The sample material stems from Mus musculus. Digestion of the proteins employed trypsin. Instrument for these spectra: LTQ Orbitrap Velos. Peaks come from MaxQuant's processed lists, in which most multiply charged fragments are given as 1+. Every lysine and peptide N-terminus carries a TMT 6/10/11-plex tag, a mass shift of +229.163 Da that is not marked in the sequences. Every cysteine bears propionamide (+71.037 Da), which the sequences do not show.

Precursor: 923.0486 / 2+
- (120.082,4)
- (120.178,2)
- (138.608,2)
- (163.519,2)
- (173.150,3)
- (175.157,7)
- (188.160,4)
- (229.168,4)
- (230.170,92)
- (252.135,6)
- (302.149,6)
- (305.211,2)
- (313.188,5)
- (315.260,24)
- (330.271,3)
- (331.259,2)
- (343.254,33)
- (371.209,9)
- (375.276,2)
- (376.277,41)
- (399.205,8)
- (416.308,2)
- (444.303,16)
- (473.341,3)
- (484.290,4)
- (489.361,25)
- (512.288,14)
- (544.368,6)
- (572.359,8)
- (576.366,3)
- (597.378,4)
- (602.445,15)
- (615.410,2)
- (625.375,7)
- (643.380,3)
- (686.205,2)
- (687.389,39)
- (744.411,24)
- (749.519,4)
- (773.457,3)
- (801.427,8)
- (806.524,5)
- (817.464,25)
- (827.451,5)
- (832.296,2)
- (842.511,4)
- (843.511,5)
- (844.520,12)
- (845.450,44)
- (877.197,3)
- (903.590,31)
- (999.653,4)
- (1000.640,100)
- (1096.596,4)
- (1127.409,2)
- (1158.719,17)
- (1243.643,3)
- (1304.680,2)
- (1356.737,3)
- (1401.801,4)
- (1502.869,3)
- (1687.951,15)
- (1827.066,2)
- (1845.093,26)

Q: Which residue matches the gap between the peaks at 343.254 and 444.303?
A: Spacing 101.049 -> threonine (T), residue mass 101.048.

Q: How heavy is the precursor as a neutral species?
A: Using (m/z − 1.00728) × 2, the mass is 1844.083 Da.

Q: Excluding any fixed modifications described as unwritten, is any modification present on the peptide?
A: None to report.

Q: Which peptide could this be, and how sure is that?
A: LTGADGTPPGFLLK
Conf.: 0.99

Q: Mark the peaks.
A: 120.082 Imm-F; 230.170 cleaved tag; 252.135 internal PPG; 302.149 internal PGF; 315.260 a1; 343.254 b1; 376.277 y1; 399.205 internal PPGF; 416.308 a2; 444.303 b2; 489.361 y2; 512.288 internal PPGFL; 544.368 a4; 572.359 b4; 602.445 y3; 625.375 internal PPGFLL; 687.389 b5; 744.411 b6; 749.519 y4; 806.524 y5; 817.464 a7; 827.451 b7-H2O; 845.450 b7; 903.590 y6; 1000.640 y7; 1096.596 b10; 1158.719 y9; 1243.643 b11; 1356.737 b12; 1401.801 y12; 1845.093 p

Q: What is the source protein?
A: Mitochondrial 2-oxoglutarate/malate carrier protein (Slc25a11, Q9CR62), residues 109 to 122.

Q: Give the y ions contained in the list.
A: y1, y2, y3, y4, y5, y6, y7, y9 and y12.

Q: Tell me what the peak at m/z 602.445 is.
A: Peak m/z 602.445 -> y3: the last 3 residues (LLK), charge 1+.

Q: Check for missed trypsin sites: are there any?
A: Zero.